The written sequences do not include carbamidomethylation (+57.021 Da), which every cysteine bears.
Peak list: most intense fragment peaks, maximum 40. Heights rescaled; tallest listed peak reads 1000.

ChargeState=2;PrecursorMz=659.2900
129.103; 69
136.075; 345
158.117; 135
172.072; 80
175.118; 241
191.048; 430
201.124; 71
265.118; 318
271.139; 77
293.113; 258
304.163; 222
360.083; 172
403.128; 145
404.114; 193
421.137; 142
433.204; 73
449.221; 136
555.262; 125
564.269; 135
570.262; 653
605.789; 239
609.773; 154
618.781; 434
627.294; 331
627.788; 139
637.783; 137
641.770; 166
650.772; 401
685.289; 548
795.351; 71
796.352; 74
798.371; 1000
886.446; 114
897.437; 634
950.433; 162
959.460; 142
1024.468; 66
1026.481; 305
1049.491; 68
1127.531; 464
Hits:
* (carb)-M(ox)TEVLDHEER, probability 0.99
Chemical formula: C52H84N16O22S; Calculated mass: 1316.5667 Da; Error: -0.9 ppm; Explained intensity: 62%; From protein: Tuftelin-interacting protein 11 (TFIP11, Q9UBB9); Location: 359-368; Protein's organism: Homo sapiens; Precursor neutral mass: 1316.565 Da; Residues the ladder does not order: none
Assignments: 175.118: y1 +R, 304.163: y2 +E, 433.204: y3 +E, 570.262: y4 +H, 685.289: y5 +D, 798.371: y6 +L, 897.437: y7 +V, 449.221: y7^2+, 1026.481: y8 +E, 1127.531: y9 +T, 564.269: y9^2+, 191.048: b1 +(carb)-M(ox), 421.137: b3 +TE, 555.262: y9-H2O^2+, 403.128: b3-H2O, 627.294: precursor-CH4SO^2+, 650.772: precursor-NH3^2+

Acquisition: Material from Homo sapiens was analysed. Recorded for this sample: run type: fraction series; strain: HEK293; material: cells; fraction: 04. Enzyme: trypsin. Fragmentation technique: HCD.